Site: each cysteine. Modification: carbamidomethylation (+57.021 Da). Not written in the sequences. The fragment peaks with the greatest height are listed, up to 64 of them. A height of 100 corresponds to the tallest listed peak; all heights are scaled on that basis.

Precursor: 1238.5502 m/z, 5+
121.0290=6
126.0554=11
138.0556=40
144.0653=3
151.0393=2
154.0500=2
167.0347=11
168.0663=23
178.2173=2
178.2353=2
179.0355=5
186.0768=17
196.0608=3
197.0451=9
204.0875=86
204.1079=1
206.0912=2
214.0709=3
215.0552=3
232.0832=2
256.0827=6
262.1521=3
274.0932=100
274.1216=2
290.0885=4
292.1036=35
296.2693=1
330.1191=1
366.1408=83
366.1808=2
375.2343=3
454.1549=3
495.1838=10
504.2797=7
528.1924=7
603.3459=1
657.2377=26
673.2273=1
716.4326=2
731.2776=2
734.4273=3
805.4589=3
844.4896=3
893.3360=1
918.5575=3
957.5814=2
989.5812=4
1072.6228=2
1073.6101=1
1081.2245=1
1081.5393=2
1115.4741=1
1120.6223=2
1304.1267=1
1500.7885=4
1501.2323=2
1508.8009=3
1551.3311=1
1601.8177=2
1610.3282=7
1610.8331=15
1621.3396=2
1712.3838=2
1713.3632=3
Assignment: VVHAVEVALATFNAESNGSYLQLVEISR carrying about 3172 Da of N-glycan of unsettled composition (0.90)
Measured neutral mass: 6187.715 Da
Fragment annotation:
- 262.1521: y2 +SR
- 375.2343: y3 +I
- 504.2797: y4 +E
- 603.3459: y5 +V
- 716.4326: y6 +L
- 844.4896: y7 +Q
- 957.5814: y8 +L
- 1120.6223: y9 +Y
- 734.4273: b7
- 805.4589: b8 +A
- 918.5575: b9 +L
- 989.5812: b10 +A
- 1072.6228: b11-18
- 138.0556: HexNAc fragment oxonium
- 144.0653: HexNAc fragment oxonium
- 168.0663: HexNAc-2H2O oxonium
- 186.0768: HexNAc-H2O oxonium
- 204.0875: HexNAc oxonium
- 366.1408: HexHexNAc oxonium
- 528.1924: Hex2HexNAc oxonium
- 1508.8009: Y0^2+
- 1610.3282: Y1^2+
- 1610.8331: Y1^2+ isotope

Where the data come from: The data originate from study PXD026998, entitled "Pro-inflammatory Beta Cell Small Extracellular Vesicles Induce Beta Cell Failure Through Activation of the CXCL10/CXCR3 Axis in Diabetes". Sample: Mus musculus. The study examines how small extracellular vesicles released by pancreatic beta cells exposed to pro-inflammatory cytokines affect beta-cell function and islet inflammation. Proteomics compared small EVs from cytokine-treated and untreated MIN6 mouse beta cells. Experimental condition: strain: MIN6; material: small extracellular vesicles from beta cells. Digestion enzyme: trypsin. Data were collected with HCD fragmentation on Orbitrap Fusion Lumos.